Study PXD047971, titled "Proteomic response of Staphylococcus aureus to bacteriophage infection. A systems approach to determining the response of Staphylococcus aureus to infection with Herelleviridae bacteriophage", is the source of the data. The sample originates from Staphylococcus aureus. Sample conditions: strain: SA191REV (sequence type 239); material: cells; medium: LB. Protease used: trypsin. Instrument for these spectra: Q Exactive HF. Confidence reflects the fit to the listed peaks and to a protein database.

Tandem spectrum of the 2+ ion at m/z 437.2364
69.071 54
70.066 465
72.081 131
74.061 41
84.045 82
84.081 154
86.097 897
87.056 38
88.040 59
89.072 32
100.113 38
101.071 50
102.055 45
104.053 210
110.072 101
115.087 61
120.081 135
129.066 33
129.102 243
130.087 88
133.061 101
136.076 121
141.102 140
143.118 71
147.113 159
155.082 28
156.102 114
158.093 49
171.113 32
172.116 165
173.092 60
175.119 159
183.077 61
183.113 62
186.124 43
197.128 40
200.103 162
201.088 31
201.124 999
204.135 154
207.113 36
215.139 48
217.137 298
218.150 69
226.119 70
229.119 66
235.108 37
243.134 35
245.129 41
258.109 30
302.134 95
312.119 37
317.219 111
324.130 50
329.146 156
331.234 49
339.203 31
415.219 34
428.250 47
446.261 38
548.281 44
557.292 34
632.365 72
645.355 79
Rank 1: DIAQELGK, probability 0.99
Molecular formula: C37H64N10O14 | Calculated monoisotopic mass: 872.4603 Da | Error: -2.4 ppm | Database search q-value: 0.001 | Stretches of unproven order: D1-I2, A3-Q4
Labelled peaks:
201.124 a2
86.097 imm L/I
129.102 y1-H2O
147.113 y1
329.146 int(AQE)
204.135 y2
84.081 imm K-NH3
317.219 y3
130.087 y1-NH3
84.045 imm E-H2O
645.355 y6
229.119 b2
88.040 a1
101.071 imm Q
428.250 y4-H2O
102.055 imm E
186.124 y2-H2O
446.261 y4
557.292 y5-NH3